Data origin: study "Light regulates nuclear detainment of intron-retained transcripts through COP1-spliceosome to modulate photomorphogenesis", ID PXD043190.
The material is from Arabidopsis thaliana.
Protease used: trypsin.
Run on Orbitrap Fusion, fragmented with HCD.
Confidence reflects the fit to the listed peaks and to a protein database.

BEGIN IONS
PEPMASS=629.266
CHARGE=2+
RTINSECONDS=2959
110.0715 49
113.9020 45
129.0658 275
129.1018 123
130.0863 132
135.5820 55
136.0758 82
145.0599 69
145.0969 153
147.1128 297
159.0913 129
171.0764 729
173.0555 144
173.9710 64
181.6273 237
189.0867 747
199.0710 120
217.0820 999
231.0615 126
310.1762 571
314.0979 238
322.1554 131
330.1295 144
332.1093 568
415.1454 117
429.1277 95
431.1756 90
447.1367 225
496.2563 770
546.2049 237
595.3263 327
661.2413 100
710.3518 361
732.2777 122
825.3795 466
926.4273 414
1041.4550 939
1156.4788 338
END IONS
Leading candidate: TDDTDDVWYK (secure, 99%)
Mods: none
Formula: C55H76N12O22
Cleavages seen: 9 of 9
Observed mass: 1256.517 Da
Interpreted peaks: 147.1128 y1+; 310.1762 y2+; 496.2563 y3+; 595.3263 y4+; 710.3518 y5+; 825.3795 y6+; 926.4273 y7+; 1041.4550 y8+; 1156.4788 y9+; 217.0820 b2+; 332.1093 b3+; 129.1018 y1-H2O+; 130.0863 y1-NH3+; 199.0710 b2-H2O+; 314.0979 b3-H2O+; 415.1454 b4-H2O+; 189.0867 a2+; 231.0615 DD internal; 330.1295 DDV internal; 431.1756 TDDV internal; 447.1367 DDTD internal; 136.0758 imm(Y); 159.0913 imm(W)